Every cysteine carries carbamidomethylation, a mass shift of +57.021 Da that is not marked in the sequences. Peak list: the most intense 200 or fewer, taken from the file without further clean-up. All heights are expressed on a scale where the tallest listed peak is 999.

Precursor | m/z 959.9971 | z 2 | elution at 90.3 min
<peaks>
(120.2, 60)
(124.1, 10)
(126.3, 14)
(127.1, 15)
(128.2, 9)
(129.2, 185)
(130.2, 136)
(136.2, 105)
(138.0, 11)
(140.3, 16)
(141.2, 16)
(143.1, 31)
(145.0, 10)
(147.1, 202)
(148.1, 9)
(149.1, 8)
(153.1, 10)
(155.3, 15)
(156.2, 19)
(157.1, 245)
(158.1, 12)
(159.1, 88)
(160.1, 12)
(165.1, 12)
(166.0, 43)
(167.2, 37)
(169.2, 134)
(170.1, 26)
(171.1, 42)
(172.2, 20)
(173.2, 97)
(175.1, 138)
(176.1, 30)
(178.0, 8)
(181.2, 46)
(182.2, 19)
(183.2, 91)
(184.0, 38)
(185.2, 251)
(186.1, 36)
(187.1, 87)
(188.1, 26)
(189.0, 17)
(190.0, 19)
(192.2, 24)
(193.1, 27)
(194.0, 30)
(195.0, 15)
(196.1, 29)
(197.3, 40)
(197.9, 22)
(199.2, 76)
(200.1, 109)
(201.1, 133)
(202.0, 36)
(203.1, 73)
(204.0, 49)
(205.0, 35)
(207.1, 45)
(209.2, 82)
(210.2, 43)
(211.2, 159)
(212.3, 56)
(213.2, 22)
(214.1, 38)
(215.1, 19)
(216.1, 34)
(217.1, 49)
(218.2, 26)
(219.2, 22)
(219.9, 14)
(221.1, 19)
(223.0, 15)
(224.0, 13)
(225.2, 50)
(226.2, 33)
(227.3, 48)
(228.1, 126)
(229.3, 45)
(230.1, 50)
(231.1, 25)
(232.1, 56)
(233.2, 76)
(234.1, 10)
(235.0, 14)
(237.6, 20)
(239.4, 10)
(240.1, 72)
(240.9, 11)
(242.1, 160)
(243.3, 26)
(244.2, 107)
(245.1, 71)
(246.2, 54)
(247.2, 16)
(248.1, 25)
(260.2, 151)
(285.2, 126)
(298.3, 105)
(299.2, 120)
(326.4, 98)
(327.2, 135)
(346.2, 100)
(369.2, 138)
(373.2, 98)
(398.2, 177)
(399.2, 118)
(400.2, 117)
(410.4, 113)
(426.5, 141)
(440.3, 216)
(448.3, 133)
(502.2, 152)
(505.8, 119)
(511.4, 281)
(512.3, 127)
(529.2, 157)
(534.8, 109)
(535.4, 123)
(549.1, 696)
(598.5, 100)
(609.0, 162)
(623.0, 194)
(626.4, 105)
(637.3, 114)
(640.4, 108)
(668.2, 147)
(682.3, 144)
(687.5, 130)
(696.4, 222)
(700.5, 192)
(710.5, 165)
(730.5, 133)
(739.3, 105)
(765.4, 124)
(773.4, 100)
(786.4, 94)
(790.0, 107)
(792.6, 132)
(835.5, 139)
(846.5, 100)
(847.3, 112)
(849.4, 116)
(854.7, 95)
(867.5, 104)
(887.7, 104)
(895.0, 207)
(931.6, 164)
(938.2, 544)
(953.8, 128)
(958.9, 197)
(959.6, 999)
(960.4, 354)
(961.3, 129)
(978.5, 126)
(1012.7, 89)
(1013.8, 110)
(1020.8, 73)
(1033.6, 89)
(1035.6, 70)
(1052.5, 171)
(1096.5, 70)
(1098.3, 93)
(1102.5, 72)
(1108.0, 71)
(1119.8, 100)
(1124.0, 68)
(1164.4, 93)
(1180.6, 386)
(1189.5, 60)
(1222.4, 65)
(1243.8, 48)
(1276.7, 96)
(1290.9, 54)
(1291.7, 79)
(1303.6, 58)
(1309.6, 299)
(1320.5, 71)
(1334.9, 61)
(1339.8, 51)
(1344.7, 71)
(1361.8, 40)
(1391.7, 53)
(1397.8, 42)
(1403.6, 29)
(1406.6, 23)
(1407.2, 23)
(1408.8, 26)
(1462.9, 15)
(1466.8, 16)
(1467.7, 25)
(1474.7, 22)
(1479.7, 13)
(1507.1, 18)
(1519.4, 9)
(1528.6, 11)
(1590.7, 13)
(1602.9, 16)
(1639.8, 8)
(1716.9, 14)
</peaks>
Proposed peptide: AILAAAVEGAQVDFDTATR - 0.99
Modified residues: none | Calculated monoisotopic mass: 1917.9796 Da | Error: +0.0 ppm | Intensity explained: 18% | Backbone bonds with an ion: 11 of 18 | Source protein: 3-hydroxyacyl-CoA dehydrogenase (MSMEG_5720, A0R465) | Protein positions: 263-281 | Organism: Mycolicibacterium smegmatis
Fragment matches:
ion	m/z
y1+	175.1
y4+	448.3
y6+	710.5
y9+	1052.5
y11+	1180.6
y12+	1309.6
y13+	1408.8
b2+	185.2
b3+	298.3
b4+	369.2
b5+	440.3
b6+	511.4
b8+	739.3
b10+	867.5
y13-NH3+	1391.7
b10-H2O+	849.4
b11-NH3+	978.5
b14-NH3+	1339.8
a2+ or y1-H2O+	157.1
imm. F	120.2
b6+ isotope	512.3

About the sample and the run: The sample was sourced from Mycolicibacterium smegmatis. Sample details: material: whole cells; medium: Middlebrook 7H9; time: mid-exponential phase (OD600 0.8); genotype: wild type. Proteins were subjected to digestion with trypsin. Mass spectrometer used: Orbitrap Fusion. Expect fragment mass errors of up to 0.5 m/z.